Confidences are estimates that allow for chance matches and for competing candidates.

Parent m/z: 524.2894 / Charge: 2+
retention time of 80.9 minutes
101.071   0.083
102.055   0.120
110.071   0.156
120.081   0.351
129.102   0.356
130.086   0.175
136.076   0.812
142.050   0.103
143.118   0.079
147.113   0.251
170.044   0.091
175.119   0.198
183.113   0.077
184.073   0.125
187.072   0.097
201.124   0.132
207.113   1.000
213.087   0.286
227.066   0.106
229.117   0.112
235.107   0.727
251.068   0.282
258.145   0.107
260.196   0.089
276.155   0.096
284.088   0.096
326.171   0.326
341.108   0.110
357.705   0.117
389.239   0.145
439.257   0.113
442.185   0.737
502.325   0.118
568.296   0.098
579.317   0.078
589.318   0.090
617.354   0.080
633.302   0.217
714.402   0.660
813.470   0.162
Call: AYVPDILEK (very high)
PTMs: none
Formula: C49H78N10O15
Calculated mass: 1046.5648 Da
Precursor mass error: -0.5 ppm
Cleavages seen: 7 of 8
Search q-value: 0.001
From protein: YCII-related domain-containing protein (D9Q98_000354, A0A9D4TYX5)
Location: 16-24
Organism: Chlorella vulgaris
Measured neutral mass: 1046.564 Da
Peptide ends: one end was not made by the enzyme
Residues the ladder does not order: A1-Y2
Explained peaks:
a2	207.113
imm. Y	136.076
b2	235.107
y6	714.402
y1-H2O	129.102
internal PDI	326.171
internal PD	213.087
y1	147.113
y1-NH3	130.086
y7	813.470
y3	389.239
internal DI-CO	201.124
imm. E	102.055
y4	502.325
y6^2	357.705
internal PDIL	439.257
internal DI	229.117
y2-H2O	258.145
internal PDILE	568.296
y2	276.155
y5	617.354

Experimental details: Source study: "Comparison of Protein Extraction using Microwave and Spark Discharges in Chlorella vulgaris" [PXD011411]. Sample origin: Chlorella vulgaris. Experimental condition: material: whole cells; treatment: spark discharge; extract: pellet; time: directly processed. Cleaved with trypsin. The instrument in this experiment was Q Exactive; ions were fragmented by HCD.